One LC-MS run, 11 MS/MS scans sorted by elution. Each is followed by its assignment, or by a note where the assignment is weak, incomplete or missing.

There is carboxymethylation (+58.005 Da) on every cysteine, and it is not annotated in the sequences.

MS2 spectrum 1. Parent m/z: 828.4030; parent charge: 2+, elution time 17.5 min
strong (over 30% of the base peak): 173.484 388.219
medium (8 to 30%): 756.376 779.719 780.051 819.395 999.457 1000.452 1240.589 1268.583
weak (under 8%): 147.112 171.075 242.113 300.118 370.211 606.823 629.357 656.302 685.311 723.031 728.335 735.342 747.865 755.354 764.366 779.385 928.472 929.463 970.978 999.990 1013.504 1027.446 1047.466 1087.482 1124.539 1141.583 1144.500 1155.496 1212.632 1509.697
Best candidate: no reliable match

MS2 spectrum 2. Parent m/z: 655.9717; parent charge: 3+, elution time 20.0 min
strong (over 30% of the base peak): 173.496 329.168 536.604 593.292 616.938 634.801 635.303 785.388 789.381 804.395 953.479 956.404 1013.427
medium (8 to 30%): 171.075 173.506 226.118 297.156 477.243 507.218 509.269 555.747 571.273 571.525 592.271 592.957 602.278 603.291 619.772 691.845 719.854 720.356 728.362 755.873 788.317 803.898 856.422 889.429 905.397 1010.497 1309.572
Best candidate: unassigned

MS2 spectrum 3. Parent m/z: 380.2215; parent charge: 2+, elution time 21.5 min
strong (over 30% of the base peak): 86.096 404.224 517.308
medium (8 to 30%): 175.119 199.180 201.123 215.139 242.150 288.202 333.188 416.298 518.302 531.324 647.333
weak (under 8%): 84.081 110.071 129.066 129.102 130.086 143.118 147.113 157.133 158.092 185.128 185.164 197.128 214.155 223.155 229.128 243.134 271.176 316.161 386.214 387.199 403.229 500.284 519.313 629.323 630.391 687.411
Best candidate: ELLSAAR
Assignment confidence: 65%
Competing matches: ELLASAR - 5%
Assignments for the leading candidate: 86.096 [imm(L/I)]; 404.224 [y4]; 517.308 [y5]; 201.123 [internal LS]; 175.119 [y1]; 215.139 [a2]; 158.092 [y1-NH3]; 229.128 [y2-NH3]; 387.199 [y4-NH3]; 630.391 [y6]; 243.134 [b2]; 386.214 [y4-H2O]; 500.284 [y5-NH3]

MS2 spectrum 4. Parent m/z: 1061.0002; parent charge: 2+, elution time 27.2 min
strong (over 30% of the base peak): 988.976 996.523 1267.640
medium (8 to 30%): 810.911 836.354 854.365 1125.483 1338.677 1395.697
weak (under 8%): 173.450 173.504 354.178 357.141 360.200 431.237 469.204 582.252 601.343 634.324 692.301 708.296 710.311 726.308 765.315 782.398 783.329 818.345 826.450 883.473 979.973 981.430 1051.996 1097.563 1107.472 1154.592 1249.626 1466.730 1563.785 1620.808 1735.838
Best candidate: no reliable match

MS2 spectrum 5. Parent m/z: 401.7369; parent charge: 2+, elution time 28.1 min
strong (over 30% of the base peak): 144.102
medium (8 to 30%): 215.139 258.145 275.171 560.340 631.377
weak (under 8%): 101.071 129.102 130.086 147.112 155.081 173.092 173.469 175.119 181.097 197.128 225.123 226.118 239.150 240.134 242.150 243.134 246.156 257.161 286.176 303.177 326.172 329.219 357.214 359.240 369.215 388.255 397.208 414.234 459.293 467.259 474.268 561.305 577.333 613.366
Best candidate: TAELLAGK
Assignment confidence: 75%
Assignments: 258.145 [y3-NH3]; 275.171 [y3]; 388.255 [y4]; 613.366 [y6-NH3]; 257.161 [y3-H2O]; 129.102 [y1-H2O]; 147.112 [y1]; 173.092 [b2]; 397.208 [b4-H2O]; 130.086 [y1-NH3]; 155.081 [b2-H2O]

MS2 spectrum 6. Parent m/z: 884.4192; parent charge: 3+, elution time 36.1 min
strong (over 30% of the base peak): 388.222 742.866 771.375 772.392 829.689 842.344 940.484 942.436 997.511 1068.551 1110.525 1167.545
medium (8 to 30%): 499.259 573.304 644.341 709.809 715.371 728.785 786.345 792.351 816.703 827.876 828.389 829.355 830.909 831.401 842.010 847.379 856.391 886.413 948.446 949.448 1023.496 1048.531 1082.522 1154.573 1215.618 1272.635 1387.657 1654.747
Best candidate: unidentified

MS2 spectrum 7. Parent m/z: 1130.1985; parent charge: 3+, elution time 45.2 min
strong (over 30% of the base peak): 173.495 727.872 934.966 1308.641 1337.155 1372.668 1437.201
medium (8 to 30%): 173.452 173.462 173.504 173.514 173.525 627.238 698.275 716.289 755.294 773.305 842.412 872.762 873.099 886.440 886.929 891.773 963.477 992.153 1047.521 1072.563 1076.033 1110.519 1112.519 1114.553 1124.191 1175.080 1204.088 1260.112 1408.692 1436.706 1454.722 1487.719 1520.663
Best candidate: no confident match

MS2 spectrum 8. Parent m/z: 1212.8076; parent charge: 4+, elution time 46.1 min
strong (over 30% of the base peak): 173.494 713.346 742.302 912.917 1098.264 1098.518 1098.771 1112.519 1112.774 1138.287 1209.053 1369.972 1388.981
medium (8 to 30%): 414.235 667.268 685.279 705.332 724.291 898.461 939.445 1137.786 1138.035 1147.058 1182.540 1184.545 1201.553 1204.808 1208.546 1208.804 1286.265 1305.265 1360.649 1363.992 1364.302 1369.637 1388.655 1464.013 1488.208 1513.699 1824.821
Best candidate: not identified

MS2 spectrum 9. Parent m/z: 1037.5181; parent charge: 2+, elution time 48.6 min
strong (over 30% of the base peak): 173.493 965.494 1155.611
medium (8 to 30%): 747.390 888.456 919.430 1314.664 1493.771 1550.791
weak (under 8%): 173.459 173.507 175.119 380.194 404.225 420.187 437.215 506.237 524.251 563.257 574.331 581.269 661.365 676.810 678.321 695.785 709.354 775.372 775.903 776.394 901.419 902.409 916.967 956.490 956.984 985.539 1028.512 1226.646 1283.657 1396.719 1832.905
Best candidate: unassigned

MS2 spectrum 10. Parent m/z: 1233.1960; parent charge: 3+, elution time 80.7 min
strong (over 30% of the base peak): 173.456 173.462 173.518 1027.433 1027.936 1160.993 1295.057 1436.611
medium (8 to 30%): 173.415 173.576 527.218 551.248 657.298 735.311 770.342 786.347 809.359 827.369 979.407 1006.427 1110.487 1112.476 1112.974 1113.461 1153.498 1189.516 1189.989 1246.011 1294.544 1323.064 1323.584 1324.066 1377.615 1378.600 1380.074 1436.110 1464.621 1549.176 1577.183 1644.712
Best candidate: none found

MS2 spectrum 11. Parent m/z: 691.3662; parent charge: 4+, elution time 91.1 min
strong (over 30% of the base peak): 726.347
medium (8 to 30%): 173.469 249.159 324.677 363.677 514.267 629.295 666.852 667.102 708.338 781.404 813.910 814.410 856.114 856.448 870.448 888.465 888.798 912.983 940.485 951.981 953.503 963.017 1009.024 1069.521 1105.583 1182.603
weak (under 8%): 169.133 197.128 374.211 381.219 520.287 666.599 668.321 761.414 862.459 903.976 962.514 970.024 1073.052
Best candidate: none found

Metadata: Sample from Sus scrofa. The sample: material: vocal fold; treatment: native (not decellularized). enzyme=trypsin. Instrument for these spectra: Orbitrap Fusion.